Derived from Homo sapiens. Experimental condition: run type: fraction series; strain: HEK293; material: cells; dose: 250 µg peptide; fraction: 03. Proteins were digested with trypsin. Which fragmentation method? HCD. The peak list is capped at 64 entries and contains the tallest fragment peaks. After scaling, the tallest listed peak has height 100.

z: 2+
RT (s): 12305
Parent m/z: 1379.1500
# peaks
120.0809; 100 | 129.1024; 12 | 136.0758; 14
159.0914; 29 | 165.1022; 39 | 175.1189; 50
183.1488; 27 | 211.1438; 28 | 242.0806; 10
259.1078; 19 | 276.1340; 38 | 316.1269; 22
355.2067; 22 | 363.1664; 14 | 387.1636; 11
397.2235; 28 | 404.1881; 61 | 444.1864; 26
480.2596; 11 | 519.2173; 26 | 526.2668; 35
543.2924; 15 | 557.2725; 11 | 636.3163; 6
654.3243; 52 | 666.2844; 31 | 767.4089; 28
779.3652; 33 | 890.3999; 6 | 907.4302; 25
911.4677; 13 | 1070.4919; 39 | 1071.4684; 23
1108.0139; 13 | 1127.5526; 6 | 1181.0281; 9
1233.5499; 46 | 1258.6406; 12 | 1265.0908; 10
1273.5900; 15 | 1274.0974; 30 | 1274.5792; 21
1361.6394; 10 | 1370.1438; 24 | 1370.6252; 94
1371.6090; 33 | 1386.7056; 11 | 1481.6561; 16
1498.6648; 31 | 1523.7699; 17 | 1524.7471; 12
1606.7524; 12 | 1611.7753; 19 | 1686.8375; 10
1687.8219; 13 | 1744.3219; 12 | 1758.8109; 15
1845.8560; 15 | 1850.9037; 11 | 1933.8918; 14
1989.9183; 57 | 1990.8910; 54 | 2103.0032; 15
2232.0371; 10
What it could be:
1. PIWEQIGSSFIQHYYQLFDNDR at M+1 (90%)
PTMs: none
Elemental formula: C128H178N32O37
Theoretical neutral mass: 2755.3031 Da
Bond coverage: 18 of 21
Neutral mass: 2756.285 Da (M+1 peak)
Order not shown by the fragments: P1-I2, G7-S8, N20-D21
Explained peaks:
ion	m/z
y1+	175.1189
y3+	404.1881
y4+	519.2173
y5+	666.2844
y6+	779.3652
y7+	907.4302
y8+	1070.4919
y9+	1233.5499
y10+	1370.6252
y11+	1498.6648
y12+	1611.7753
y13+	1758.8109
y14+	1845.8560
y16+	1989.9183
y17+	2103.0032
y20++	1273.5900
b2+	211.1438
b3+	397.2235
b4+	526.2668
b5+	654.3243
b6+	767.4089
b8+	911.4677
b11+	1258.6406
b12+	1386.7056
b13+	1523.7699
b14+	1686.8375
y3-NH3+	387.1636
y7-NH3+	890.3999
y11-NH3+	1481.6561
y20-NH3++	1265.0908
b5-H2O+	636.3163
b10-H2O+	1127.5526
a2+	183.1488
p-NH3++	1370.1438
int WE	316.1269
int WEQ	444.1864
int IWEQ	557.2725
imm(F)	120.0809
imm(Y)	136.0758
imm(W)	159.0914
y20++ 13C	1274.0974